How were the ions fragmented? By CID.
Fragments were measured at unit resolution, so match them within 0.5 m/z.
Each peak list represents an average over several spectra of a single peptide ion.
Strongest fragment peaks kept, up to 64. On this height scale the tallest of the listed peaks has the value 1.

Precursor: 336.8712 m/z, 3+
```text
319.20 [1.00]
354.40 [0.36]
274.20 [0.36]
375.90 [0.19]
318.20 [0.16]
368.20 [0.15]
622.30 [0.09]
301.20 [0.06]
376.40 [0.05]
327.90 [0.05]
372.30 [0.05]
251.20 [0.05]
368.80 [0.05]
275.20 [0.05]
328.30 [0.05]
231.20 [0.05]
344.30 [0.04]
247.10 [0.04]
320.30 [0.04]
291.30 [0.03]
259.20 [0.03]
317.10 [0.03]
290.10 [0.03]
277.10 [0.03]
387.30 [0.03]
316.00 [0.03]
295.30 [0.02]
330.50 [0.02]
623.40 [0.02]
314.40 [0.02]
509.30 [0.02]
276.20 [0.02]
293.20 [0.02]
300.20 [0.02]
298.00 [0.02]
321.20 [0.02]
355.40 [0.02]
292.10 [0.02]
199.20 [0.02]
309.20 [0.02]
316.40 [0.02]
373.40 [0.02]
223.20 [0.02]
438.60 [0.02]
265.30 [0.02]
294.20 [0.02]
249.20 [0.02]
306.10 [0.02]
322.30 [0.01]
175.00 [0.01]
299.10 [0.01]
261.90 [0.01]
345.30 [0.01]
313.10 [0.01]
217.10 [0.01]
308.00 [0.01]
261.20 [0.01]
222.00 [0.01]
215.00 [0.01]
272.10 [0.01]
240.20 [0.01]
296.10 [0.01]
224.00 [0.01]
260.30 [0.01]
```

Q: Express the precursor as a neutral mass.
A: 1007.592 Da = 3 × (m/z − 1.00728).

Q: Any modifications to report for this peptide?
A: Yes, the peptide is modified: cyclisation to pyroglutamate on E1.

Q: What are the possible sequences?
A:
1) E[Glu->pyro-Glu]FIHIIVR, probability 98%

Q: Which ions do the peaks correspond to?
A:
mz,ion
231.20,a(2)
259.20,b(2)
274.20,y(2)
319.20,y(5) 2+
344.30,a(3)
368.20,b(6) 2+
372.30,b(3)
373.40,b(3) iso1
375.90,y(6) 2+
387.30,y(3)
509.30,b(4)
622.30,b(5)
623.40,b(5) iso1

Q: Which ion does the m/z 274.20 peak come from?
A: m/z 274.20 is due to y(2), that is, the last 2 residues (VR), charge 1+.

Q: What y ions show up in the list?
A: y2, y3, y5 and y6.